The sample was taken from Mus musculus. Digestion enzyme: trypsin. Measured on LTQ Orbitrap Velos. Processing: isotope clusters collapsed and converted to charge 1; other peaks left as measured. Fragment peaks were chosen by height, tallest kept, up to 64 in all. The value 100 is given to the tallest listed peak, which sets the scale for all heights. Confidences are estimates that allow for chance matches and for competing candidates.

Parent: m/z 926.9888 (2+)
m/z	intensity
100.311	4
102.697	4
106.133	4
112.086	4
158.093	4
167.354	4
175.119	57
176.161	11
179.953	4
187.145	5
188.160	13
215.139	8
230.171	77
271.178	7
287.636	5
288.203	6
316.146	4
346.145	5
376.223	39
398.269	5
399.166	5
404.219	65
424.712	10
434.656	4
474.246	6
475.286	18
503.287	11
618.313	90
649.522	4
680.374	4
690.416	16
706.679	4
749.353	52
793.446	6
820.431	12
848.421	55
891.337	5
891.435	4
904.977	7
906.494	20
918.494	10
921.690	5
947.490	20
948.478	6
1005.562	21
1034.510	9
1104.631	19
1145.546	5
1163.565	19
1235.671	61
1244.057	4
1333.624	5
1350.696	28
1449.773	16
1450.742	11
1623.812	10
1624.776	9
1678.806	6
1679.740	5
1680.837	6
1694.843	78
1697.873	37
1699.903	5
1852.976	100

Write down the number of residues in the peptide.
Peptide length = 14 residues.

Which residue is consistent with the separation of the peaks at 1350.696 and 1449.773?
The distance between the peaks is 99.077, which fits the residue mass of valine (V), 99.068.

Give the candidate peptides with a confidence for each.
(+229.16)-C(+71.04)VDMVVSELTSTIR
Confidence: confident

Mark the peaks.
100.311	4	?
102.697	4	?
106.133	4	?
112.086	4	imm. R-NH3
158.093	4	y1-NH3
167.354	4	?
175.119	57	y1
176.161	11	?
179.953	4	?
187.145	5	LT-CO internal
188.160	13	?
215.139	8	LT internal
230.171	77	whole tag
271.178	7	y2-NH3
287.636	5	?
288.203	6	y2
316.146	4	?
346.145	5	VDM internal
376.223	39	a1
398.269	5	?
399.166	5	?
404.219	65	b1
424.712	10	?
434.656	4	?
474.246	6	?
475.286	18	a2
503.287	11	b2
618.313	90	b3
649.522	4	?
680.374	4	?
690.416	16	y6
706.679	4	?
749.353	52	b4
793.446	6	?
820.431	12	a5
848.421	55	b5
891.337	5	?
891.435	4	?
904.977	7	?
906.494	20	y8
918.494	10	?
921.690	5	?
947.490	20	b6
948.478	6	?
1005.562	21	y9
1034.510	9	?
1104.631	19	y10
1145.546	5	b8-H2O
1163.565	19	b8
1235.671	61	y11
1244.057	4	?
1333.624	5	?
1350.696	28	y12
1449.773	16	y13
1450.742	11	?
1623.812	10	?
1624.776	9	?
1678.806	6	?
1679.740	5	?
1680.837	6	?
1694.843	78	?
1697.873	37	?
1699.903	5	?
1852.976	100	precursor

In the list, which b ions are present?
b1, b2, b3, b4, b5, b6 and b8.

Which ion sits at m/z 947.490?
Assignment for m/z 947.490: b6, i.e. the first 6 residues (CVDMVV), charge 1+.

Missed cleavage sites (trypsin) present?
Missed cleavages: none.

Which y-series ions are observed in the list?
y1, y2, y6, y8, y9, y10, y11, y12 and y13.